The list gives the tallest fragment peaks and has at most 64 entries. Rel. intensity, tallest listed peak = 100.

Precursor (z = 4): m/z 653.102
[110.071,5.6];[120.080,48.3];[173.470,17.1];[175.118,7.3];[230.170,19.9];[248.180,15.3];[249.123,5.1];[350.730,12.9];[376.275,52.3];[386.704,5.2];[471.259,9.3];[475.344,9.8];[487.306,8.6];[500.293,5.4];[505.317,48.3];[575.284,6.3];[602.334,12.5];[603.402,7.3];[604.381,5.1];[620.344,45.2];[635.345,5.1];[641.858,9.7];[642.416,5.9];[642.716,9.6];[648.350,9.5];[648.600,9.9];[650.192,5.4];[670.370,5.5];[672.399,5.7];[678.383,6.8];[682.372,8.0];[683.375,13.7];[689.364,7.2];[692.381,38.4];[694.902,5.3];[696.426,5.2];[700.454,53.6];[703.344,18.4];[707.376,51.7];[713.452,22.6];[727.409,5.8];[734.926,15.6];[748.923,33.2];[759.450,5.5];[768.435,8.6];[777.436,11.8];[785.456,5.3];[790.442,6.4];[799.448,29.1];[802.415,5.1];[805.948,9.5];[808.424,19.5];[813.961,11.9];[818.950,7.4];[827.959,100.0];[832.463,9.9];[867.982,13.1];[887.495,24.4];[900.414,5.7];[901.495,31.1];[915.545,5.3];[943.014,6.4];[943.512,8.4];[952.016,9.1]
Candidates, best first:
- [TMT6plex]-SGVEIQRPWTITGFTSDEK[TMT6plex] (almost certain, 99%)
Formula: C111[13C]8H187N27[15N]2O36
Theoretical neutral mass: 2608.3903 Da
Backbone bonds with an ion: 12 of 18
Protein: Phenol 2-monooxygenase-like protein (CTHT_0016100, G0S261)
Position in protein: 140-158
Order taken from the database: S1-E4, I5-R7, P8-W9
Fragment annotation:
b13²⁺	827.96
y1	376.28
y4	707.38
y2	505.32
Imm-F	120.08
y3	620.34
b10²⁺	692.38
b11²⁺	748.92
b14²⁺	901.50
b12²⁺	799.45
intact tag	230.17
y5	808.42
b10-H2O²⁺	683.38
b4	602.33
precursor-H2O⁴⁺	648.60
b9²⁺	641.86
b15²⁺	952.02
y2-H2O	487.31
b15-H2O²⁺ isotope	943.51
b13-H2O²⁺	818.95
y4-H2O	689.36
b12-H2O²⁺	790.44
b15-H2O²⁺	943.01
b7²⁺	500.29
int(FT)	249.12

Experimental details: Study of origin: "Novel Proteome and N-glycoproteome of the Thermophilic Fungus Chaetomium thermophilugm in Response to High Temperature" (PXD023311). Biological source: Thermochaetoides thermophila. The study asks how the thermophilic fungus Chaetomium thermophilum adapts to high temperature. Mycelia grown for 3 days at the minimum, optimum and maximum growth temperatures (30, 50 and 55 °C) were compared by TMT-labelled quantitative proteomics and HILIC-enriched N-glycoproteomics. The digesting enzyme was trypsin. The peptide ions were fragmented by HCD; the mass spectrometer was Q Exactive Plus.